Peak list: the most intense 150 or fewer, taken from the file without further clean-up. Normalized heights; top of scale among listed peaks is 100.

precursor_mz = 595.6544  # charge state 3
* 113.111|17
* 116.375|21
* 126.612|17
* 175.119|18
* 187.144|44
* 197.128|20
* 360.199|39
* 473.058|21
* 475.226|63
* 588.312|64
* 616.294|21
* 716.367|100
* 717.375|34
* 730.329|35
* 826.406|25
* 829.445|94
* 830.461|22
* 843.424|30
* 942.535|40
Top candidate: LTTDNANILLQIDNAR
ID confidence: high
Modified residues: none; Calculated mass: 1783.9428 Da; Error: -0.8 ppm; Bond coverage: 9 of 15; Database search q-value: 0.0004; From protein: Keratin, type I cytoskeletal 10 (KRT10, P13645); Cleavage: one end was not made by the enzyme
Annotated peaks:
y1 175.12
a2 187.14
b2-H2O 197.13
y3 360.20
y4 475.23
y5 588.31
b6 616.29
y6 716.37
y6 M+1 717.38
b7 730.33
y7 829.45
b8 843.42
y8 942.54

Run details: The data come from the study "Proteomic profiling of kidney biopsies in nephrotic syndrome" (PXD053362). The specimen is from Homo sapiens. The protease used was trypsin. Recorded with HCD fragmentation (instrument: Orbitrap Exploris 480).